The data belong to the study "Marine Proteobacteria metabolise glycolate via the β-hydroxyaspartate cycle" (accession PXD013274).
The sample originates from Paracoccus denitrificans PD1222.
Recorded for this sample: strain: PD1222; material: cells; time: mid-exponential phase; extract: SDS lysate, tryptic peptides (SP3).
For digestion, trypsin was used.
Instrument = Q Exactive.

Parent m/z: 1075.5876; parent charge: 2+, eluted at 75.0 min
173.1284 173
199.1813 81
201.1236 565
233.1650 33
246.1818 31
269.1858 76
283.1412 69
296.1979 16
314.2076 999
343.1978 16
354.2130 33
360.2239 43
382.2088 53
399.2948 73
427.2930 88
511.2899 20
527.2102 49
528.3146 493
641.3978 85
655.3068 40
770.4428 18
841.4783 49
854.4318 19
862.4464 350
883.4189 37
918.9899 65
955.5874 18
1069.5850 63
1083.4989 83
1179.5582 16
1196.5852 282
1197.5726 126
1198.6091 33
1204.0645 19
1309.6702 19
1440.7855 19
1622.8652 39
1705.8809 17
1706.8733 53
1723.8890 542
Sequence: TVLIPADNEKDLAEIPANVK (prob. 0.70); else TVLIPEDNAKDLAEIPANVK (prob. 0.25)
More than one peptide fits the precursor and some of the fragments.
Assigned peaks (top candidate):
- b3, 314.2076
- b2, 201.1236
- y16, 1723.8890
- y5, 528.3146
- y16 2+, 862.4464
- a2, 173.1284
- b4, 427.2930
- y6, 641.3978
- a4, 399.2948
- internal-PAN, 283.1412
- y17 2+, 918.9899
- y10, 1069.5850
- y16-NH3, 1706.8733
- internal-PANV, 382.2088
- y8, 841.4783
- internal-PADNE, 527.2102
- y3, 360.2239
- internal-PADNEK, 655.3068
- b15, 1622.8652
- y2, 246.1818
- y5-NH3, 511.2899
- y7, 770.4428
- y16-H2O, 1705.8809
- b3-H2O, 296.1979
- y3-NH3, 343.1978